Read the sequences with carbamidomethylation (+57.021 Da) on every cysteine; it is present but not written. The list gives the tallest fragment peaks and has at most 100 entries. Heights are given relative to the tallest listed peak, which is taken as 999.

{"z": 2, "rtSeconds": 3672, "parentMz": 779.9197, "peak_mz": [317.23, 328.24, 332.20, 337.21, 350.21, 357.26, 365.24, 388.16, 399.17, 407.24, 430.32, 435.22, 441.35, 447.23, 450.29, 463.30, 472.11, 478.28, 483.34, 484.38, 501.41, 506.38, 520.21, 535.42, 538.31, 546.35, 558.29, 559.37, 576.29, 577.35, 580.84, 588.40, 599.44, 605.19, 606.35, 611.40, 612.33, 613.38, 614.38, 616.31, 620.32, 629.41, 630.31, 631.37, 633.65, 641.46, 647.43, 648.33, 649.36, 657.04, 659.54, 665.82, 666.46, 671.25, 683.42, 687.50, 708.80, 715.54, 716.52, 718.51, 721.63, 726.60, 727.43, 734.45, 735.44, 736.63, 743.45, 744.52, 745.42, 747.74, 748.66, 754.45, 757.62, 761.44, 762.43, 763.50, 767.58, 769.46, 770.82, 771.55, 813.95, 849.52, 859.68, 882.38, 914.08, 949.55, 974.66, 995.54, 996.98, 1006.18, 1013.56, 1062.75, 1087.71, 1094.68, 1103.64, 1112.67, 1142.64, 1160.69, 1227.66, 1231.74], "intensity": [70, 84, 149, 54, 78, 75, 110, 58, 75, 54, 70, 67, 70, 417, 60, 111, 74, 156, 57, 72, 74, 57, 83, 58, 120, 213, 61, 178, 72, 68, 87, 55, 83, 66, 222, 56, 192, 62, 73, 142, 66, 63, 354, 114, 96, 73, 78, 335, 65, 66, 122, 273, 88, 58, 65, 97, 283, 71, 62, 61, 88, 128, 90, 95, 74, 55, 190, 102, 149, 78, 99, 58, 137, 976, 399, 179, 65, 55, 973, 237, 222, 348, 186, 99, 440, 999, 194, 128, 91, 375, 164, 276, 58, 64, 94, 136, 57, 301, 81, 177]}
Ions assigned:
332.20 y3
447.23 y4
546.35 y5
659.54 y6
859.68 y8
974.66 y9
1103.64 y10
1160.69 y11
580.84 y11++
1231.74 y12
715.54 y14++
328.24 b3
1013.56 b10
1112.67 b11
1227.66 b12
641.46 y6-H2O
1142.64 y11-H2O
769.46 b8-H2O
995.54 b10-H2O
1094.68 b11-H2O
770.82 precursor-H2O++
Best hit: EVVAGEDSLIVN(deam)GKK (confidence 99%)
Modifications: deamidation on N12
Formula: C67H115N17O25
Error: -0.1 ppm
Bond coverage: 10 of 14
From protein: Glyceraldehyde-3-phosphate dehydrogenase 2 (gapB, O34425)
Location: 57-71
Measured neutral mass: 1557.825 Da

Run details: The sample comes from Bacillus subtilis subsp. subtilis str. 168. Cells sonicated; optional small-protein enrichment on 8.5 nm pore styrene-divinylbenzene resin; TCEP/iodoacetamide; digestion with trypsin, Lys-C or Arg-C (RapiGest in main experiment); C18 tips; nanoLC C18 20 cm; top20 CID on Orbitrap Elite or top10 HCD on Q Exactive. Recorded for this sample: strain: 168 trp+; material: cells; extract: trypsin digest; method: LTQ Orbitrap Elite, CID. The protein sample was treated with trypsin for digestion. The fragmentation method was CID. Expect fragment mass errors of up to 0.5 m/z.